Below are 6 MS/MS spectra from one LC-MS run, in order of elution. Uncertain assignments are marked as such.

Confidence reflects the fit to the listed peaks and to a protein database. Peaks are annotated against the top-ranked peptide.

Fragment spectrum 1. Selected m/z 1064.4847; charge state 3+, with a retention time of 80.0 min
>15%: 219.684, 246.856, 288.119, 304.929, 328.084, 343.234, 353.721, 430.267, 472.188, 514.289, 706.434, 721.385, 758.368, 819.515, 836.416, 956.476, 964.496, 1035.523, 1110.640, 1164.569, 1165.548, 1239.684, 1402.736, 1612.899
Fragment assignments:
y3 +PVK: 343.234
y4 +S: 430.267
y7 +GYA: 721.385
y8 +N(deam): 836.416
y10 +AQ: 1035.523
b3 +TGE: 288.119
b5 +LI: 514.289
b7-18: 758.368
Potential peptides:
#1 TGELIFDPVSASDTGDFTC(pam)QAQN(deam)GYASPVK via the M+1 peak - 0.60

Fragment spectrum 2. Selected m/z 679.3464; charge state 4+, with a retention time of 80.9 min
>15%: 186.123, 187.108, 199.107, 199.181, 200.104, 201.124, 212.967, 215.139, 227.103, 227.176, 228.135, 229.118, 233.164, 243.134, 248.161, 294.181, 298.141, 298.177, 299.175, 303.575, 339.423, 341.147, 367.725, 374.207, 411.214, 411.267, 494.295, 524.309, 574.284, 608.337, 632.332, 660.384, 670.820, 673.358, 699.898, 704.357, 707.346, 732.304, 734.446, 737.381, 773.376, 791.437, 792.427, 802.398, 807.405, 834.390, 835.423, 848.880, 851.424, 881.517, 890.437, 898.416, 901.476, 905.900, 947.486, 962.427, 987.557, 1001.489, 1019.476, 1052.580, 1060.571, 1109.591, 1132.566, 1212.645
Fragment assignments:
y2 +TK: 248.161
y4 +YL: 524.309
y6 +PL: 734.446
y6^2: 367.725
y7 +F: 881.517
y9 +GN: 1052.580
y10 +G: 1109.591
b2 +AQ: 200.104
b7: 773.376
b9 +VE: 1001.489
Potential peptides:
#1 AQPAELYVEVPENYGGNFPLYLTK via the M+2 peak - 0.85
Bond coverage: 9 of 23
Protein: Cadherin-16 (CDH16, Q5E9G7)
Position in protein: 20-43

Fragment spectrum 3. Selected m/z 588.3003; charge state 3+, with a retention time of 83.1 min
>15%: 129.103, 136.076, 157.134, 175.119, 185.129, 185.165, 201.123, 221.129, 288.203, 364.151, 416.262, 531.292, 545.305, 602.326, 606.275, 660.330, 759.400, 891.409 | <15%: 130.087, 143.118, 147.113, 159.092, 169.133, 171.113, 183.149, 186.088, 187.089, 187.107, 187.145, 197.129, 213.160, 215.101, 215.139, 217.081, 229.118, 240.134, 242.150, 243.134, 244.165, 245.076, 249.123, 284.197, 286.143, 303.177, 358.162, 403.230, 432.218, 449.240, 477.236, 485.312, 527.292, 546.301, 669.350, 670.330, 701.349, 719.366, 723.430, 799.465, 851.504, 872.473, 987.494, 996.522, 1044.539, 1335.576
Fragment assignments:
y1 +R: 175.119
y2 +Q: 303.177
y3 +I: 416.262
y4 +E: 545.305
y5 +D: 660.330
y6 +V: 759.400
y7 +I: 872.473
y9 +GD: 1044.539
b2 +TF: 249.123
b3 +D: 364.151
b4 +I: 477.236
b5 +Q(deam): 606.275
b6 +L: 719.366
b8 +GD: 891.409
y4-18: 527.292
b6-18: 701.349
a2: 221.129
a4: 449.240
int(LG-28): 143.118
int(LG): 171.113
int(IV-28): 185.165
int(VD-28): 187.107
int(DI-28): 201.123
int(IV): 213.160
int(VD): 215.101
int(IQ(deam)-28): 215.139
int(DE-28): 217.081
int(DI): 229.118
int(IQ): 242.150
int(IQ(deam)): 243.134
int(DE): 245.076
int(DIQ(deam)): 358.162
Potential peptides:
#1 TFDIQ(deam)LGDIVDEIQR - 0.99
Error: +0.3 ppm
Bond coverage: 12 of 14
Protein: Peroxisomal bifunctional enzyme (EHHADH, A0AAA9SND8)
Position in protein: 71-85

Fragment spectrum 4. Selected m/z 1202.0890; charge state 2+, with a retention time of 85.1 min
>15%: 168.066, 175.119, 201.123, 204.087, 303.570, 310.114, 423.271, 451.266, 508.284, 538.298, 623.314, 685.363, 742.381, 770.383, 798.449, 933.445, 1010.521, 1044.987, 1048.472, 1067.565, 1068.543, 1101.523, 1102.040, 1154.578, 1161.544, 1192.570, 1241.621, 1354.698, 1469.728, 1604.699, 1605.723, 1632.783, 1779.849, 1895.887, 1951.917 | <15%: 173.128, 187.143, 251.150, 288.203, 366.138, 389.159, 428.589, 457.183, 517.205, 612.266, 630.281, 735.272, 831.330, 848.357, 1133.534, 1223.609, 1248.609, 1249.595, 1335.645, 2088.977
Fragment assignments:
y1 +R: 175.119
y2 +I: 288.203
y4 +SY: 538.298
y5 +F: 685.363
y6 +L: 798.449
y8 +PD: 1010.521
y9 +G: 1067.565
y10 +S: 1154.578
y11 +S: 1241.621
y12 +L: 1354.698
y13 +D: 1469.728
y14 +Y: 1632.783
y15 +F: 1779.849
y18 +HGD: 2088.977
y18^2: 1044.987
y19^2 +L: 1101.523
b2 +SL: 201.123
b4 +LH: 451.266
b5 +G: 508.284
b6 +D: 623.314
b7 +F: 770.383
b8 +Y: 933.445
b9 +D: 1048.472
b10 +L: 1161.544
b11 +S: 1248.609
b12 +S: 1335.645
b15 +GPD: 1604.699
b18 +LFS: 1951.917
y11-18: 1223.609
a2: 173.128
a4: 423.271
prec-18^2: 1192.570
int(LH): 251.150
int(HGD): 310.114
int(HGDF): 457.183
Potential peptides:
#1 SLLHGDFYDLSSGPDLFSYIR via the M+1 peak - 0.99
Bond coverage: 18 of 20
Protein: SLC3A2 protein (SLC3A2, Q08DL0)
Position in protein: 477-497

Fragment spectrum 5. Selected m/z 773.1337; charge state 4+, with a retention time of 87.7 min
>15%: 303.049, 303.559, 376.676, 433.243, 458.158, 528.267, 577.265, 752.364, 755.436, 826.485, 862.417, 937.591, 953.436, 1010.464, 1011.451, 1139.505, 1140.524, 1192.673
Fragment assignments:
y4: 433.243
y7 +STM: 752.364
y10 +GGS: 953.436
y11 +G: 1010.464
y12 +E: 1139.505
b9: 826.485
Potential peptides:
#1 VPLIGFAGAPWTLMTYMVEGGGSSTMSQAK via the M+2 peak - 0.60

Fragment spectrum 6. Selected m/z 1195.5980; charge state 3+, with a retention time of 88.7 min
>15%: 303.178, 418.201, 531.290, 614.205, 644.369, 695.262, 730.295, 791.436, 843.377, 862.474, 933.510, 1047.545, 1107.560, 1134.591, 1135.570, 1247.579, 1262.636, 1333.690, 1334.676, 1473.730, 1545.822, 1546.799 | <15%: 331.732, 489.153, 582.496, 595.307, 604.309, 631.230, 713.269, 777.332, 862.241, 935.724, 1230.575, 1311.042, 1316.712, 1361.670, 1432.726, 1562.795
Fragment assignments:
y2 +QR: 303.178
y3 +D: 418.201
y4 +L: 531.290
y5 +I: 644.369
y6 +F: 791.436
y7 +A: 862.474
y8 +A: 933.510
y9 +N: 1047.545
y10 +S: 1134.591
y11 +Q: 1262.636
y12 +A: 1333.690
y13 +V: 1432.726
b5: 489.153
b7 +AA: 631.230
b8 +V: 730.295
b9 +I: 843.377
b12 +QYL: 1247.579
b14 +LL: 1473.730
y24-18^2: 1361.670
b7-17: 614.205
b8-17: 713.269
b12-17: 1230.575
Potential peptides:
#1 DGDSNAAVIQYLLLAEQGYEVAQSNAAFILDQR via the M+2 peak - 0.98
Bond coverage: 18 of 32
Protein: Protein sel-1 homolog 1 (SEL1L, F1MGJ5)
Position in protein: 568-600

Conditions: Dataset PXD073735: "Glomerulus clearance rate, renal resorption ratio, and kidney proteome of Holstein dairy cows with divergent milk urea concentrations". In terms of species, the sample is from Bos taurus. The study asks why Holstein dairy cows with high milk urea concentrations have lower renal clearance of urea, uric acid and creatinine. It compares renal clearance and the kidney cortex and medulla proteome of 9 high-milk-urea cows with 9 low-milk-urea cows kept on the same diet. The sample: strain: German Holstein; material: kidney cortex and medulla; medium: total mixed ration, 15% crude protein. Digestion of the proteins employed trypsin. Data were collected on Q Exactive HF.